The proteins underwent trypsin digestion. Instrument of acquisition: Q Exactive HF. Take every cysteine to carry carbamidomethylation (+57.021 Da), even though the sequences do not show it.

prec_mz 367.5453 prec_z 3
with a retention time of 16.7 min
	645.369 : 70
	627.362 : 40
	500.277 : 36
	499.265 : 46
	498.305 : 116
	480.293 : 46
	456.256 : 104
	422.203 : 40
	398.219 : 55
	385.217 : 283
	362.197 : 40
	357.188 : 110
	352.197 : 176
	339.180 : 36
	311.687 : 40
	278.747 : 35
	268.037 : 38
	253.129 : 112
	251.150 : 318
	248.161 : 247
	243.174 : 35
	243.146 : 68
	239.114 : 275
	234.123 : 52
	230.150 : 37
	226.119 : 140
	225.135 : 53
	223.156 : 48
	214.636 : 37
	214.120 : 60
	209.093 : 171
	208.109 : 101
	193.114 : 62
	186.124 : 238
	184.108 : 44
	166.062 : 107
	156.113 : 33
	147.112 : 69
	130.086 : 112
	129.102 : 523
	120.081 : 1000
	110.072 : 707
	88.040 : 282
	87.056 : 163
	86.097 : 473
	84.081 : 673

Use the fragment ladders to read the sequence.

Converting the precursor at m/z 367.5453 (3+) to neutral mass gives 1099.614 Da.

y series | from C-terminus | start H2O + H+ (19.018):
y1 147.112: +128.094 = K
y2 248.161: +101.049 = T
y3 385.217: +137.056 = H
y4 498.305: +113.088 = L/I
y5 645.369: +147.064 = F
Last y ion to whole peptide (MH+): 455.25 = a gap, not read here

b ladder from the N-terminus, baseline proton = 1.007:
b2 243.146: +242.139 = a gap that fits E + L/I, or K + N (order open)
b3 357.188: +114.042 = N
b4 456.256: +99.068 = V

Result: {242.139}NVFLHTK, incomplete where a mass is shown. I and L are not distinguished.

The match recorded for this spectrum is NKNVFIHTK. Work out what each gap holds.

242.139: NK, 242.138 by calculation
Peptide mass: 1099.614 Da (calculated).

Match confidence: 99%
Explained peaks: [(84.08, "imm. K-NH3"), (86.10, "imm. L/I"), (87.06, "a1"), (110.07, "imm. H"), (120.08, "imm. F"), (129.10, "y1-H2O"), (130.09, "y1-NH3"), (147.11, "y1"), (184.11, "y3-H2O(2+)"), (186.12, "int. NV-CO"), (193.11, "y3(2+)"), (214.12, "int. NV"), (223.16, "int. IH-CO"), (225.14, "b2-H2O"), (226.12, "b2-NH3"), (230.15, "y2-H2O"), (239.11, "int. HT"), (243.15, "b2"), (248.16, "y2"), (251.15, "int. IH"), (339.18, "b3-H2O"), (352.20, "int. IHT"), (357.19, "b3"), (385.22, "y3"), (398.22, "int. FIH"), (456.26, "b4"), (480.29, "y4-H2O"), (498.31, "y4"), (499.27, "int. FIHT"), (627.36, "y5-H2O"), (645.37, "y5")]